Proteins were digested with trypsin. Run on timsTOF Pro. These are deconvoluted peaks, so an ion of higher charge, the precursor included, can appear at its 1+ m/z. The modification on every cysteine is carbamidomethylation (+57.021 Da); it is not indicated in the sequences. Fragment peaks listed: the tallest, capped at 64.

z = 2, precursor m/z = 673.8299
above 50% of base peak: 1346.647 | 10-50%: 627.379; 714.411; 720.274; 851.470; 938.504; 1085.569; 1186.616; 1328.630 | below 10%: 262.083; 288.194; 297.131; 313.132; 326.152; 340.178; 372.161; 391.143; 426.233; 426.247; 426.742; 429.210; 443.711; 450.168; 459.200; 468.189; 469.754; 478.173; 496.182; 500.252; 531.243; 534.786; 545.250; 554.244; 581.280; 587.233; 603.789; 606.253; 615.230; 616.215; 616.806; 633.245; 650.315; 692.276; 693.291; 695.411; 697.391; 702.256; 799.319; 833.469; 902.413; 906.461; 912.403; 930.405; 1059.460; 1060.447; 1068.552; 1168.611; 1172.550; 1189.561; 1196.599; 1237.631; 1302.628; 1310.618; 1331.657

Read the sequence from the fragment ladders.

A precursor at m/z 673.8299 with charge 2+ means a neutral mass of 1345.645 Da.

y ladder, starting at 19.018 for water plus a proton, read from the C-terminus:
y(n) 627.379: +608.361 = residues left unassigned
y(n) 714.411: +87.032 = S
y(n) 851.470: +137.059 = H
y(n) 938.504: +87.034 = S
y(n) 1085.569: +147.065 = F
y(n) 1186.616: +101.047 = T
How far from the last y ion to MH+? 160.04 = C(+57.02)

b ions in order from the N-terminus, measured from a proton (1.007):
b2 262.083: +261.076 = a gap that fits C(+57.02) + T, or M(+15.99) + N (order open)
b4 496.182: +234.099 = a gap that fits A + Y, or F + S, or H + P (order open)
b5 633.245: +137.063 = H
b6 720.274: +87.029 = S
b8 930.405: +210.131 = a gap that fits L/I + P (order open)
b9 1059.460: +129.055 = E
b10 1172.550: +113.090 = L/I
From the final b ion to the whole peptide (MH+ minus water): 156.09 = R

Combined: CTFSHS(210.131 Da)ELR. These steps give only the mass of each gap. I and L are not distinguished.

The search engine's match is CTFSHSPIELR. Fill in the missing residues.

210.131 Da is PI, whose residues add up to 210.137.
Peptide mass: 1345.645 Da (calculated).

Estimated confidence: 0.99
Annotation: b(2) at 262.083; b(3)-H2O at 391.143; FSHS internal at 459.200; a(4) at 468.189; y(8)^2+ at 469.754; b(4)-H2O at 478.173; b(4) at 496.182; b(5)-H2O at 615.230; y(5) at 627.379; b(5) at 633.245; a(6) at 692.276; y(6)-NH3 at 697.391; b(6)-H2O at 702.256; y(6) at 714.411; b(6) at 720.274; b(7)-H2O at 799.319; y(7)-H2O at 833.469; y(7) at 851.470; a(8) at 902.413; b(8)-H2O at 912.403; b(8) at 930.405; y(8) at 938.504; b(9) at 1059.460; y(9)-NH3 at 1068.552; y(9) at 1085.569; y(10)-H2O at 1168.611; b(10) at 1172.550; y(10) at 1186.616; parent at 1346.647